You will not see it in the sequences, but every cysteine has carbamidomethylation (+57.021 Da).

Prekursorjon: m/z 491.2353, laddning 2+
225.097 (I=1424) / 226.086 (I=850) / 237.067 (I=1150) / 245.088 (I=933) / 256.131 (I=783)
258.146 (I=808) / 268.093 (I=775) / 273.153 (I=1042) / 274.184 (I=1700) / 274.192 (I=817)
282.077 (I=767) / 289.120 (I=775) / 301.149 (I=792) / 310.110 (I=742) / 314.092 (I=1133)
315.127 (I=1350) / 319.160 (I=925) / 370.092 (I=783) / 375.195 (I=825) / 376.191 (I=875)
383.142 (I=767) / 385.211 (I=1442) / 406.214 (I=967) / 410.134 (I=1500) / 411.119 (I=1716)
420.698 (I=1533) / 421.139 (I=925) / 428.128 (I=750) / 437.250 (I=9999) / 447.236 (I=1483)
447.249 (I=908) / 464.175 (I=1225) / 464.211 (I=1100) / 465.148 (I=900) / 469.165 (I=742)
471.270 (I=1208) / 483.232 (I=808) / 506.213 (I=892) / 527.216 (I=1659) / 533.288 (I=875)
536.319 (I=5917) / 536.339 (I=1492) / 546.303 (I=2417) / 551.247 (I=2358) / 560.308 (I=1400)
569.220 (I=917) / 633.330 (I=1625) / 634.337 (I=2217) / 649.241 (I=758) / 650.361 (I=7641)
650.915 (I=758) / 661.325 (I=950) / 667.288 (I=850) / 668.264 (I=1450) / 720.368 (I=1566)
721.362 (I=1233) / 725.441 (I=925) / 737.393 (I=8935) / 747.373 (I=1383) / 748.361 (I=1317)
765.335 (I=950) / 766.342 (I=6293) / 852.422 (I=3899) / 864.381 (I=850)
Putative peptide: EDSNVYVR, confident, 99%
Formula: C41H64N12O16
Monoisotopic mass: 980.4563 Da
Bonds covered: 6 of 7
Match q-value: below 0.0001
Precursor neutral mass: 980.456 Da
Order not shown by the fragments: V7-R8
What each peak is: 274.184 y2, 301.149 internal SNV, 437.250 y3, 464.211 internal SNVY, 536.319 y4, 633.330 y5-NH3, 650.361 y5, 720.368 y6-NH3, 737.393 y6, 852.422 y7

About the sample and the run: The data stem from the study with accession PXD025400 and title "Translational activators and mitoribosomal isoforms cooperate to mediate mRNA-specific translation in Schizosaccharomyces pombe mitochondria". The sample is from Schizosaccharomyces pombe 927. The sample: material: mitochondria; extract: anti-cMyc immunoprecipitate. The enzyme used for digestion was trypsin. MS/MS acquired on timsTOF Pro.